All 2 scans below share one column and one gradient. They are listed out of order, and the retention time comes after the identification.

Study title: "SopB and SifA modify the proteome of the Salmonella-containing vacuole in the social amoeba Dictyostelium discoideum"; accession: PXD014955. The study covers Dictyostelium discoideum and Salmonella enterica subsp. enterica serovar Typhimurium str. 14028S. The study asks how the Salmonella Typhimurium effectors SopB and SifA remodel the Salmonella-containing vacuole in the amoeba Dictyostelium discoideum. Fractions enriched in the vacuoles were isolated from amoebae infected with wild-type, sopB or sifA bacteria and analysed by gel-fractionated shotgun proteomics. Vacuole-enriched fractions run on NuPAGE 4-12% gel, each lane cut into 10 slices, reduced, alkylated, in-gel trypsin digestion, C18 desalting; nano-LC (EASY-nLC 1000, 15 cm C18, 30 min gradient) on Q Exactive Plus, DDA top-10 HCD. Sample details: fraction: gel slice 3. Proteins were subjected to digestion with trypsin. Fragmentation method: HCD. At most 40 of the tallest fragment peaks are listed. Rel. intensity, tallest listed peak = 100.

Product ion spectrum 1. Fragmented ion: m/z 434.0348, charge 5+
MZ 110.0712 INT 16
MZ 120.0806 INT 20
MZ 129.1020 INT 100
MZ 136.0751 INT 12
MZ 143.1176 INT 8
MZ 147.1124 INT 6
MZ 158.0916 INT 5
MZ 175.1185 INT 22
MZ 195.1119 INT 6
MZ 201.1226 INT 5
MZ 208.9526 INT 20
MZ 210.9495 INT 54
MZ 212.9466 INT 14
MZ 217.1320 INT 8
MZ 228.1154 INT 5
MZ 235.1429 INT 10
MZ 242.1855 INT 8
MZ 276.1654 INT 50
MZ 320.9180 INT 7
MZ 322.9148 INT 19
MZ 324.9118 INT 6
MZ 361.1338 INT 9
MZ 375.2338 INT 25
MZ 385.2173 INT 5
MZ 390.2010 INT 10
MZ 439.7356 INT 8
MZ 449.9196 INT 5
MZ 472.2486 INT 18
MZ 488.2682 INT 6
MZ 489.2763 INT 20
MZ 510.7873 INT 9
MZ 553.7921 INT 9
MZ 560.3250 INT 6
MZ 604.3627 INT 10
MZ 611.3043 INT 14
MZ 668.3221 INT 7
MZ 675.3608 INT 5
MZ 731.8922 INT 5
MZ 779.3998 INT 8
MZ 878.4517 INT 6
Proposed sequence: IKPFHFIHVLDN[Deamidated]NTNVTR (prob. 85%); alternatively IKPFHFIHVLDNN[Deamidated]TNVTR (prob. 10%)
Too few site-determining ions to place the modification firmly.
Fragment annotation (first sequence):
276.17	y2+
375.23	y3+
175.12	y1+
489.28	y4+
120.08	Imm-F
472.25	y4-NH3+
110.07	Imm-H
235.14	b4-NH3++
510.79	b8++
242.19	b2+
779.40	internal PFHFIH
488.27	b12+++
560.33	b9++
449.92	b11+++
158.09	y1-NH3+
731.89	b12++
Eluted at 13.8 min

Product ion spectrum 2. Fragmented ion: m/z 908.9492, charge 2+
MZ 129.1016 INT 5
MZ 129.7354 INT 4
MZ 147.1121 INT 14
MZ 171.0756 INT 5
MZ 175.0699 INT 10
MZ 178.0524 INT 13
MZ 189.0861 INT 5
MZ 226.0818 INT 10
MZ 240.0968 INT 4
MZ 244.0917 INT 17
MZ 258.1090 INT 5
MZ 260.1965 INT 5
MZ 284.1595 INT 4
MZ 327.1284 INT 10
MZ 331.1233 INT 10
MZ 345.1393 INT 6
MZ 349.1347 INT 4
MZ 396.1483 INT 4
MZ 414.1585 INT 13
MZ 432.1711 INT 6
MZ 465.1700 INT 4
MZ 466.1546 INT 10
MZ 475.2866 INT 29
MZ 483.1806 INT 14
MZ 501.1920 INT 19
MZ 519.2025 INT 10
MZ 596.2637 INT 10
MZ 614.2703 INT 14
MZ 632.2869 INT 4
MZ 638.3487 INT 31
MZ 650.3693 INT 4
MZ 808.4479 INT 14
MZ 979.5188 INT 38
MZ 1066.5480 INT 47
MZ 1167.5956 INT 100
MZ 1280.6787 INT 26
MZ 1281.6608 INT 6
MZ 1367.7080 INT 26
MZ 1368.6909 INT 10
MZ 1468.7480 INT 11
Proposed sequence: SSSSTSITSGNGIYSQIK (prob. 99%)
Fragment annotation:
1167.60	y11+
1066.55	y10+
979.52	y9+
638.35	y5+
475.29	y4+
1367.71	y13+
1280.68	y12+
244.09	b3-H2O+
808.45	y7+
147.11	y1+
1468.75	y14+
175.07	b2+
331.12	b4-H2O+
519.20	b6-H2O+
432.17	b5-H2O+
260.20	y2+
171.08	internal ST-H2O
129.10	y1-H2O+
189.09	internal ST
632.29	b7-H2O+
349.13	b4+
Eluted at 11.4 min